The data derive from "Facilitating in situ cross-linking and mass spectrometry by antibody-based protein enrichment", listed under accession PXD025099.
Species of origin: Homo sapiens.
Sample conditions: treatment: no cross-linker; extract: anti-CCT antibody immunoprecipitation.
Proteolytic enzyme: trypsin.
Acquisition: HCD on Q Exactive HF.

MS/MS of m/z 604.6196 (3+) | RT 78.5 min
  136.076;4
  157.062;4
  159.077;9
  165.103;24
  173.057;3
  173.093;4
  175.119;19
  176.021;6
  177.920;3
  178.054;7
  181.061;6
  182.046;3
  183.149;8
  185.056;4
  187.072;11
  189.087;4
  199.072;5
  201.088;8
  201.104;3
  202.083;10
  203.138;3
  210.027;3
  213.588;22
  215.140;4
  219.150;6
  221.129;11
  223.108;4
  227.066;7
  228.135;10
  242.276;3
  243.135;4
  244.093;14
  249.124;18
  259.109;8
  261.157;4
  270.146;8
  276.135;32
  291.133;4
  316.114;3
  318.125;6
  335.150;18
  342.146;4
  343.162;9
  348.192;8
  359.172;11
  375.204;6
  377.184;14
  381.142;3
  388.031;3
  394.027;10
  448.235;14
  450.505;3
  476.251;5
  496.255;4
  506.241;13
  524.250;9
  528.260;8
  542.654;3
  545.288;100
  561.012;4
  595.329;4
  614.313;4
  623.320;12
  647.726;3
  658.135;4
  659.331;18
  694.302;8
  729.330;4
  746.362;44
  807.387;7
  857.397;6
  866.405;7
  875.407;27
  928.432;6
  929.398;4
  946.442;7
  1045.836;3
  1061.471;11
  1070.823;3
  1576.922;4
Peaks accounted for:
ion	m/z
internal DA-CO	159.077
internal AE-CO	173.093
y1+	175.119
internal DA	187.072
internal AE	201.088
internal SN	202.083
internal TF-CO	221.129
internal VQ	228.135
internal QD	244.093
internal TF	249.124
b2-NH3+	259.109
b2+	276.135
internal DAE	316.114
y2-NH3+	318.125
y2+	335.150
internal VQD	343.162
internal TFV	348.192
b3-H2O+	359.172
internal FVQ	375.204
b3+	377.184
y3+	448.235
internal QTFV	476.251
a4+	496.255
b4-H2O+	506.241
b4+	524.250
y4-NH3+	528.260
y4+	545.288
a5+	595.329
b5+	623.320
y5+	659.331
y6-NH3+	729.330
y6+	746.362
y7-H2O+	857.397
b7+	866.405
y7+	875.407
y8-H2O+	928.432
y8+	946.442
y9+	1061.471
ID: FQTFVQDAESNPLC[Carbamidomethyl]R
Confidence in the match: 99%
Modified residues: carbamidomethylation on C14
Precursor error: +3.4 ppm
Matched intensity: 70%
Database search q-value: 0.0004
Protein: Rho guanine nucleotide exchange factor 12 (ARHGEF12, Q9NZN5)
Location: 908-922
Organism: Homo sapiens
Order not fixed by the main ion series: F1-Q2